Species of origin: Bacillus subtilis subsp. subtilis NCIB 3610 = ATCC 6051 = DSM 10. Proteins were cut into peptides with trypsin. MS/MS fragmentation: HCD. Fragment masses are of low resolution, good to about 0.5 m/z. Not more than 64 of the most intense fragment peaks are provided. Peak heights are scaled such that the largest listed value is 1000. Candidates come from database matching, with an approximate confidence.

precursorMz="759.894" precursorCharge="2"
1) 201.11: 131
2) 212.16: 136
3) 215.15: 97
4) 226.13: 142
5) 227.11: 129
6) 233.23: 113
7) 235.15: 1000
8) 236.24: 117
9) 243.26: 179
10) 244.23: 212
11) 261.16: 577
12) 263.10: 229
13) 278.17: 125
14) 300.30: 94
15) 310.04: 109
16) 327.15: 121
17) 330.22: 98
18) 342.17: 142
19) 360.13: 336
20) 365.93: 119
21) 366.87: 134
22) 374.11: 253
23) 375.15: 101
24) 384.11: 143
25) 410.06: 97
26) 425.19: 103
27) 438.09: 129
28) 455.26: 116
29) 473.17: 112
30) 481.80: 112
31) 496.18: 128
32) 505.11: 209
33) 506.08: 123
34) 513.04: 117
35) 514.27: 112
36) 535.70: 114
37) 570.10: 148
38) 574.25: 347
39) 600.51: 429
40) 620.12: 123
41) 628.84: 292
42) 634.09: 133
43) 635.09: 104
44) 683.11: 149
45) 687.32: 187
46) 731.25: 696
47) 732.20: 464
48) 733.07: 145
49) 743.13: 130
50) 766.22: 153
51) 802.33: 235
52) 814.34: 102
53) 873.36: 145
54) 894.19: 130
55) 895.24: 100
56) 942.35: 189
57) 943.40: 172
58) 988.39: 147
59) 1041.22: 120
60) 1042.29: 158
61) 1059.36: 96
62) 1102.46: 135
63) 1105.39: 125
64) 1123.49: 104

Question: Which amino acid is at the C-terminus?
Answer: The residue is lysine (K).

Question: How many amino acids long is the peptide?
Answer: 14 residues.

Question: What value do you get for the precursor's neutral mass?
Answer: Applying (m/z − 1.00728) × 2 yields 1517.773 Da.

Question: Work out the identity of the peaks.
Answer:
a2+ 235.15
y2+ 261.16
y11++ 600.51
y5+ 574.25
y3+ 360.13
y12++ 628.84
y7+ 802.33
b2+ 263.10
y6+ 687.32
y9+ 988.39
y8+ 873.36
y3-H2O+ 342.17
y10+ 1102.46
y4-H2O+ 455.26
y4+ 473.17

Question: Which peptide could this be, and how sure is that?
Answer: YVGPNDADITLVNK
ID confidence: near certain, 99%
Other contenders: none found

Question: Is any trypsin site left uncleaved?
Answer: Count: 0.

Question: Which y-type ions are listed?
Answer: y2, y3, y4, y5, y6, y7, y8, y9, y10, y11 and y12.

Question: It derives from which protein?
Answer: NADH dehydrogenase-like protein YumB (yumB, O05267), residues 27 to 40.

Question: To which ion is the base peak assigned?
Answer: At m/z 235.15 the ion is a2+, which denotes the first 2 residues (YV), charge 1+, minus CO.